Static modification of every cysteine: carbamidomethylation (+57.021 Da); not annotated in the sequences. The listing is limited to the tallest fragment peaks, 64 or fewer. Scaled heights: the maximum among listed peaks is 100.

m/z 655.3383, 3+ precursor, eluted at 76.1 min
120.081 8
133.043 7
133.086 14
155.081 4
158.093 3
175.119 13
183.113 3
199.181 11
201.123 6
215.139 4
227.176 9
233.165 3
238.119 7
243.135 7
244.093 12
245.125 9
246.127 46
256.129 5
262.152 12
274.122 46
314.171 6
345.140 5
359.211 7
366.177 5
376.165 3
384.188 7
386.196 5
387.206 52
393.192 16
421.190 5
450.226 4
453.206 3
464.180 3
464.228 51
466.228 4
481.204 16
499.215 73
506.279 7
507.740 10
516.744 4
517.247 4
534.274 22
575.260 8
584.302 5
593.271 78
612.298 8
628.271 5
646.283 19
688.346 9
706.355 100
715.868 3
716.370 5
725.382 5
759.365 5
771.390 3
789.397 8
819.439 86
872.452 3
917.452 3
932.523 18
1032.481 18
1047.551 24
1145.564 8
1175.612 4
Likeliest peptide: CLIFPGTQDILLEAMSR (confidence 99%)
Modified residues: only the fixed ones
Molecular formula: C86H142N22O26S2
Error: +1.2 ppm
Cleavages seen: 14 of 16
Source protein: 3-isopropylmalate dehydratase large subunit (leuC, A0A857DJJ4)
Taxon: Dehalobacter restrictus
Measured neutral mass: 1962.993 Da
Residues the ladder does not order: C1-L2, P5-G6
Peaks accounted for:
120.081: imm F
133.043: a1
155.081: int. PG
158.093: y1-NH3
175.119: y1
199.181: int. LI-CO
215.139: int. LE-CO
227.176: int. LI
238.119: int. PGT-H2O
243.135: int. LE
244.093: int. QD
245.125: y2-NH3
246.127: a2
256.129: int. PGT
262.152: y2
274.122: b2
314.171: int. LEA
345.140: int. TQD
359.211: a3
376.165: y3-NH3
384.188: int. PGTQ
387.206: b3
393.192: y3
464.228: y4
499.215: int. PGTQD
506.279: a4
534.274: b4
575.260: y5-H2O
593.271: y5
612.298: int. PGTQDI
688.346: b6
706.355: y6
715.868: y13²⁺
716.370: y13²⁺ iso1
771.390: b7-H2O
789.397: b7
819.439: y7
917.452: b8
932.523: y8
1032.481: b9
1047.551: y9
1145.564: b10
1175.612: y10

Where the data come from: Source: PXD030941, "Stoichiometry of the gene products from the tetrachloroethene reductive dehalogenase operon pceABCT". The sample was sourced from Dehalobacter restrictus. Digest: trypsin. Measured on Orbitrap Exploris 480 (HCD).